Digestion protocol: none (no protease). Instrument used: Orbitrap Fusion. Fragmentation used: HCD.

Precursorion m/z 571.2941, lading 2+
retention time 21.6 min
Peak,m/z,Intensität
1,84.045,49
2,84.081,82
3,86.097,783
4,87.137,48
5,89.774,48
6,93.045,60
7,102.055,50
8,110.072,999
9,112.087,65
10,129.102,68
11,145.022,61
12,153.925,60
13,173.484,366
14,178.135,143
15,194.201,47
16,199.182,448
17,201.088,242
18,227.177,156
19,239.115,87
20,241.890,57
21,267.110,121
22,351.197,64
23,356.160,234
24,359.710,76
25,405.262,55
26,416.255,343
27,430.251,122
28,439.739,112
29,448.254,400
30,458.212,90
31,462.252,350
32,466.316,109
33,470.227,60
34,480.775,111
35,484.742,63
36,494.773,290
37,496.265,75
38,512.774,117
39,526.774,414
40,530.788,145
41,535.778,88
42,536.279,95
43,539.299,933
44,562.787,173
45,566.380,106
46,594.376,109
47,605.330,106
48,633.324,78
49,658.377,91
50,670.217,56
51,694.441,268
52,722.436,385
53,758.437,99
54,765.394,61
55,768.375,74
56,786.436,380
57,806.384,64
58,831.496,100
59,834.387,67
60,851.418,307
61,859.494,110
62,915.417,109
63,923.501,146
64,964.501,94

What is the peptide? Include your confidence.
LLM(ox)RQQHEA, 0.99

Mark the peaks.
imm. H (110.072) | parent-64^2 (539.299) | imm. L/I (86.097) | a2 (199.182) | b8^2 (526.774) | b6-64 (722.436) | b6 (786.436) | b7^2 (462.252) | y7-64 (851.418) | y2-18 (201.088) | y3 (356.160) | parent-17^2 (562.787) | b2 (227.177) | b7 (923.501) | int HE (267.110) | b7-64 (859.494) | b5-64 (594.376) | y7 (915.417) | b4-64 (466.316) | a6 (758.437) | y8-64 (964.501) | b5 (658.377) | y7^2 (458.212) | int HE-28 (239.115) | y6 (768.375) | imm. R-17 (112.087) | imm. E (102.055) | imm. E-18 (84.045)